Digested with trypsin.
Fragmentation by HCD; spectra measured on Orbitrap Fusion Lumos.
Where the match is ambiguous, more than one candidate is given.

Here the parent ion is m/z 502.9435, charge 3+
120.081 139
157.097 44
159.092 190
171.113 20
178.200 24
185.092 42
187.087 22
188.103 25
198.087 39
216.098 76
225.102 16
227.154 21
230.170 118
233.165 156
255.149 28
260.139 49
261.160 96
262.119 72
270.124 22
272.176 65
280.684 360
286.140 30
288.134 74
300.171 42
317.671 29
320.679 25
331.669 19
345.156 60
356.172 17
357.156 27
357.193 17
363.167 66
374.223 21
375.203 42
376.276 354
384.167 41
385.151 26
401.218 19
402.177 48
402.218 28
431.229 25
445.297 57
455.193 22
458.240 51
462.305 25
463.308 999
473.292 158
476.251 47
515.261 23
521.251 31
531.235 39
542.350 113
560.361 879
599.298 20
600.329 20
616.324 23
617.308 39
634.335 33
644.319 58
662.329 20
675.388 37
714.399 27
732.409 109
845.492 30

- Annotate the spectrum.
  y1 +K[+229.1629] = 376.276, y2 +S = 463.308, y3 +P = 560.361, y3(2+) = 280.684, y4 +D = 675.388, y5 +G = 732.409, y6 +L = 845.492, b2 +IF = 261.160, b3 +N = 375.203, b4 +T = 476.251, b5 +W = 662.329, y2-H2O = 445.297, y3-H2O = 542.350, y5-H2O = 714.399, b3-H2O = 357.193, b4-H2O = 458.240, b5-H2O = 644.319, a2 = 233.165, a5 = 634.335, int. PS-CO = 157.097, int. LG = 171.113, int. PS = 185.092, int. NT-CO = 188.103, int. NT-H2O = 198.087, int. NT = 216.098, int. TW-CO = 260.139, int. FN = 262.119, int. TW-H2O = 270.124, int. WL-CO = 272.176, int. LGD = 286.140, int. TW = 288.134, int. WL = 300.171, int. FNT-H2O = 345.156, int. FNT = 363.167, int. NTW-H2O = 384.167, int. TWL = 401.218, int. NTW = 402.177, int. NTWL = 515.261, imm F = 120.081, imm W = 159.092, intact tag = 230.170

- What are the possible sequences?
  IFNTWLGDPSK[+229.1629] (almost certain)

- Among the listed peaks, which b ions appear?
  b2, b3, b4 and b5.

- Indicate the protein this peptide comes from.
  4-aminobutyrate aminotransferase, mitochondrial (Abat, P61922), residues 378 to 388.

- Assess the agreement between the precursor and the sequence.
  Calculated m/z: 502.9433; error: +0.4 ppm.